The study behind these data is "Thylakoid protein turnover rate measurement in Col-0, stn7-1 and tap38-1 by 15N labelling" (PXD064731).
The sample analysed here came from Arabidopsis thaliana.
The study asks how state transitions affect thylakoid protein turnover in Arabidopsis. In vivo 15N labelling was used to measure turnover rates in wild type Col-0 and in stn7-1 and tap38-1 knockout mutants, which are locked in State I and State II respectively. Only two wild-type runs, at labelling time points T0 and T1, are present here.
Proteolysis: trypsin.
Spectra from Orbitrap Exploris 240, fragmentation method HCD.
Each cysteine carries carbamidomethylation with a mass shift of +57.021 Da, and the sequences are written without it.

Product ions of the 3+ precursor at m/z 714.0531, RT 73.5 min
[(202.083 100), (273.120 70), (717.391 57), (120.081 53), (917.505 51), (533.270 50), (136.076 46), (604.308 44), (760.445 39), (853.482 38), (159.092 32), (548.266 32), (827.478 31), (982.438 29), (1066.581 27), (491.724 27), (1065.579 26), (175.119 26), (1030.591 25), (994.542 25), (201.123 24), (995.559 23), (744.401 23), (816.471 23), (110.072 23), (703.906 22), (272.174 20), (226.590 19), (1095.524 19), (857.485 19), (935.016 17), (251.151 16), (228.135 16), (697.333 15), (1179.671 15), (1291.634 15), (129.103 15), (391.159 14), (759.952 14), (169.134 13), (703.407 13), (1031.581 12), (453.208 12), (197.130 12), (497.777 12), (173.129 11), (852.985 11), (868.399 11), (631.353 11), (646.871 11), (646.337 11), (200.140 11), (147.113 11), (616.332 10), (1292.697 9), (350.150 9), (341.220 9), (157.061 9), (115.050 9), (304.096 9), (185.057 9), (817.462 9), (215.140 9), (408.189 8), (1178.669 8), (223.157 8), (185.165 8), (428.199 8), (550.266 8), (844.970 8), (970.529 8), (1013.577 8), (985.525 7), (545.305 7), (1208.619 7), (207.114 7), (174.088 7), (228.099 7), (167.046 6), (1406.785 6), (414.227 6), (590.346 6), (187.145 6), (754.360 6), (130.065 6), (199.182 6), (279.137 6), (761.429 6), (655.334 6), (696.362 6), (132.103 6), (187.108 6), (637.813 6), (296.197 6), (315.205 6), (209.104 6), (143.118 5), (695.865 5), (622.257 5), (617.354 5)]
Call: SNAYWLNLLAHLQASSVPR [very strong]
Modified residues: none
Chemical formula: C97H150N28O27
Calculated monoisotopic mass: 2139.1225 Da
Cleavages seen: 13 of 18
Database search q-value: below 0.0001
Observed mass: 2139.137 Da
Order not fixed by the main ion series: S1-N2, N7-L8, Q13-A14, S15-V17
Annotated peaks: [(110.072, "imm(H)"), (136.076, "imm(Y)"), (159.092, "imm(W)"), (174.088, "a2"), (175.119, "y1"), (185.057, "b2-NH3"), (202.083, "b2"), (272.174, "y2"), (273.120, "b3"), (341.220, "internal-LNL"), (497.777, "y9^2+"), (545.305, "y5"), (622.257, "b5"), (703.407, "y13^2+"), (744.401, "y7"), (759.952, "y14^2+"), (852.985, "y15^2+"), (857.485, "y8"), (994.542, "y9"), (1065.579, "y10"), (1066.581, "y10 iso1"), (1178.669, "y11")]